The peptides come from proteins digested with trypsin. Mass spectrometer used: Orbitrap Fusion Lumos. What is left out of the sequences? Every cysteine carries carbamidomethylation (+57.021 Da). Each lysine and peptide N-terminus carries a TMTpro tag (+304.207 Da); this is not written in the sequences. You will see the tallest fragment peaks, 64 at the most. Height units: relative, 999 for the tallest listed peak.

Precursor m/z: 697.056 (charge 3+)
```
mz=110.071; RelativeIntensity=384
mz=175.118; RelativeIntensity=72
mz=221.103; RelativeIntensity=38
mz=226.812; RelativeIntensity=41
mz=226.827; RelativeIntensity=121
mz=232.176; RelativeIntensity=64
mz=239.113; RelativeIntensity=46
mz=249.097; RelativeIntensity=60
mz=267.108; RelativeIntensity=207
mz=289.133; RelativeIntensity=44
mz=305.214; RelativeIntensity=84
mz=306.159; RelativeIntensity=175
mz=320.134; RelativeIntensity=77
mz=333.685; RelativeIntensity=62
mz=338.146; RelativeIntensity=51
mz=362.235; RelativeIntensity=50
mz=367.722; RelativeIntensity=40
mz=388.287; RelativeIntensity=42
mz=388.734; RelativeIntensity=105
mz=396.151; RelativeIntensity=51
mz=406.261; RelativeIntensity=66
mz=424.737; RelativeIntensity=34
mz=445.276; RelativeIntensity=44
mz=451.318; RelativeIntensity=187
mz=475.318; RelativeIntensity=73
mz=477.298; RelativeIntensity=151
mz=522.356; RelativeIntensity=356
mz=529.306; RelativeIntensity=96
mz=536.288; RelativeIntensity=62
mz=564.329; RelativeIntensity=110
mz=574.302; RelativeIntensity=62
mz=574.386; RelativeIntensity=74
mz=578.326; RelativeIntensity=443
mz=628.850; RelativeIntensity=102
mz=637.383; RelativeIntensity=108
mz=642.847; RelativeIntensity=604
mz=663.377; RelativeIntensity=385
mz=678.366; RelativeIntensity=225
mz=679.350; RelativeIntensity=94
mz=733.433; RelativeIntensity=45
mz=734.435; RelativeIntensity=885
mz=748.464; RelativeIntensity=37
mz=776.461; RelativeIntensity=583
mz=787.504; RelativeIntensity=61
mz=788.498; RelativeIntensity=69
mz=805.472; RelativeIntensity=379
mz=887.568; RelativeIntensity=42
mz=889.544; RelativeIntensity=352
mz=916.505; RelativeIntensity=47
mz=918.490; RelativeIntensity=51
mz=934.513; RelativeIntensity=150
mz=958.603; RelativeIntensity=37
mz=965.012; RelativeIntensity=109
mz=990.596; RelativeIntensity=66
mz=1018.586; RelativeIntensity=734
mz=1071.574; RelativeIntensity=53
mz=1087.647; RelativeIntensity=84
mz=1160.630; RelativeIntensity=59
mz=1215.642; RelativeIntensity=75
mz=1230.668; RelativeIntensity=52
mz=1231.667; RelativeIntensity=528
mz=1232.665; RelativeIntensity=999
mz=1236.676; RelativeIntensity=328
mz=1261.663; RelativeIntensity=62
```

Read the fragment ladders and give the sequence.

In neutral form, the 3+ precursor at m/z 697.056 has a mass of 2088.146 Da.

For the y series, read from the C-terminus and start from water plus a proton (19.018):
y1 451.318: +432.300 = K(+304.21)
y2 522.356: +71.038 = A
y3 637.383: +115.027 = D
y4 734.435: +97.052 = P
y5 805.472: +71.037 = A
y6 934.513: +129.041 = E
y7 1071.574: +137.061 = H
MH+ exceeds the last y ion by 1017.58, corresponding to a gap that this step does not resolve

Reading the b ions from the N-terminus, with a proton (1.007) as the start:
b1 406.261: +405.254 = T with the terminal +304.21
b2 477.298: +71.037 = A
b3 663.377: +186.079 = W
b4 776.461: +113.084 = L/I
b5 889.544: +113.083 = L/I
b6 1018.586: +129.042 = E

Spectrum assigned to TAWLLEHEAPDAK (calc. 2088.150 Da). The steps do not tell L from I, so the letters chosen there are not shown by the ladders.

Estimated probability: 0.99
Explained peaks: 451.318 -> y1 | 522.356 -> y2 | 637.383 -> y3 | 734.435 -> y4 | 367.722 -> y4^2 | 805.472 -> y5 | 934.513 -> y6 | 1071.574 -> y7 | 536.288 -> y7^2 | 406.261 -> b1 | 477.298 -> b2 | 663.377 -> b3 | 776.461 -> b4 | 889.544 -> b5 | 1018.586 -> b6 | 578.326 -> b7^2 | 642.847 -> b8^2 | 678.366 -> b9^2 | 916.505 -> y6-H2O | 748.464 -> a4 | 990.596 -> a6 | 239.113 -> internal EH-CO | 249.097 -> internal EH-H2O | 267.108 -> internal EH | 320.134 -> internal HEA-H2O | 338.146 -> internal HEA | 396.151 -> internal EHE | 110.071 -> imm. H | 305.214 -> intact tag